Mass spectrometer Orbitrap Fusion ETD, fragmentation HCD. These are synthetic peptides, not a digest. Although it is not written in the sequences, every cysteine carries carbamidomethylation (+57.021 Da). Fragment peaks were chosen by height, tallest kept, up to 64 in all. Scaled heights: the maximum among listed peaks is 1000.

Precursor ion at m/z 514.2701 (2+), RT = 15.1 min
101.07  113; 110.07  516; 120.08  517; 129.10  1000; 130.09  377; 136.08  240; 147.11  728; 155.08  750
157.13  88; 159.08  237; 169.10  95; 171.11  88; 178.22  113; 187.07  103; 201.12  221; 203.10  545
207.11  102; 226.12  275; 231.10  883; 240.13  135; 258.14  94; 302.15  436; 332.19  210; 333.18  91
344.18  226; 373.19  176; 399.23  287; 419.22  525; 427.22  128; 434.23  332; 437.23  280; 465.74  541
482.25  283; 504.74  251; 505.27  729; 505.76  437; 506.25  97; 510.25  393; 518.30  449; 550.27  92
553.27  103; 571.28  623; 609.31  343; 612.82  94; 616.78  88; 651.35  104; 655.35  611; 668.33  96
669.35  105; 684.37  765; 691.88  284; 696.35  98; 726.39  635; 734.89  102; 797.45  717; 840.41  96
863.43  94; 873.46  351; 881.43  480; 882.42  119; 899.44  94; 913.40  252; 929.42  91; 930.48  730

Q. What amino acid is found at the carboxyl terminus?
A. The residue is lysine (K).

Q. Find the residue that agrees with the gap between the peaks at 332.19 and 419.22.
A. The gap is 87.03, which matches serine (S), residue mass 87.03.

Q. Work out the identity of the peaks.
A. 147.11 (y1 +K), 332.19 (y3 +GQ), 419.22 (y4 +S), 518.30 (y5 +V), 655.35 (y6 +H), 726.39 (y7 +A), 873.46 (y8 +F), 437.23 (y8(2+)), 930.48 (y9 +G), 465.74 (y9(2+)), 155.08 (b2 +PG), 302.15 (b3 +F), 373.19 (b4 +A), 510.25 (b5 +H), 609.31 (b6 +V), 696.35 (b7 +S), 881.43 (b9 +GQ), 129.10 (y1-H2O), 130.09 (y1-NH3), 258.14 (y2-NH3), 482.25 (a5), 505.27 (p-H2O(2+)), 505.76 (p-NH3(2+)), 101.07 (imm(Q)), 110.07 (imm(H)), 120.08 (imm(F)), 506.25 (p-NH3(2+) iso1), 882.42 (b9 iso1)

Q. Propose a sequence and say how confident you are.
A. PGFAHVSGQK
Certainty: 99%

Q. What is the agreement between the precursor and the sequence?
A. Taking 514.2696 as the calculated m/z, the error equals +0.9 ppm.